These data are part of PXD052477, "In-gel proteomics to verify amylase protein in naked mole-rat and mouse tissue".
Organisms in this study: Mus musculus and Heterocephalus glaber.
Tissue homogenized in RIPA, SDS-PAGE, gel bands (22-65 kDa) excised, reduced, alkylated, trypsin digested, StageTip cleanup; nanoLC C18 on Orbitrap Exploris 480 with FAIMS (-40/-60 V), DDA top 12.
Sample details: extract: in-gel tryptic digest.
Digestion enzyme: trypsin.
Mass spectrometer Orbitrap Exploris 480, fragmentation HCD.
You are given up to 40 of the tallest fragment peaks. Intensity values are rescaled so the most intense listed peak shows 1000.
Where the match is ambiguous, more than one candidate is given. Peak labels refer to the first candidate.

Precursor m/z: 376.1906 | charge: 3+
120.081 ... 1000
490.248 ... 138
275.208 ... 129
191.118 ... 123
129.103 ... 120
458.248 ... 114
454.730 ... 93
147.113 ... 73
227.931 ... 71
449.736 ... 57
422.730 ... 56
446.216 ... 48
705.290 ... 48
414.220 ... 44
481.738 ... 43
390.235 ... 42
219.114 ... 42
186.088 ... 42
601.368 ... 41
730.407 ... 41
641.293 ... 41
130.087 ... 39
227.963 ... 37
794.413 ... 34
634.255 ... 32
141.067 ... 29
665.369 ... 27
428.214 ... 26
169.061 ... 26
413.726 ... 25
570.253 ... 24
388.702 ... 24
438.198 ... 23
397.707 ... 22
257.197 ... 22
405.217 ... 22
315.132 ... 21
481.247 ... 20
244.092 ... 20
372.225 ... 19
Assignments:
  147.113 y1 +K
  275.208 y2 +K
  390.235 y3 +D
  665.369 y5 +M[Oxidation]K
  794.413 y6 +E
  397.707 y6^2
  454.730 y7^2 +N
  490.248 y8^2 +A
  219.114 b2 +FA
  129.103 y1-18
  130.087 y1-17
  257.197 y2-18
  372.225 y3-18
  601.368 y5-64
  730.407 y6-64
  388.702 y6-18^2
  422.730 y7-64^2
  446.216 y7-17^2
  458.248 y8-64^2
  481.247 y8-18^2
  481.738 y8-17^2
  191.118 a2
  186.088 int AN
  244.092 int NE
  315.132 int ANE
  120.081 immonium F
Ranked matches:
1. FANEM[Oxidation]KDKK - 99%
PTMs: oxidation on M5
Formula: C48H79N13O16S
Calculated monoisotopic mass: 1125.5488 Da
Precursor mass error: +1.0 ppm
Intensity explained: 83%
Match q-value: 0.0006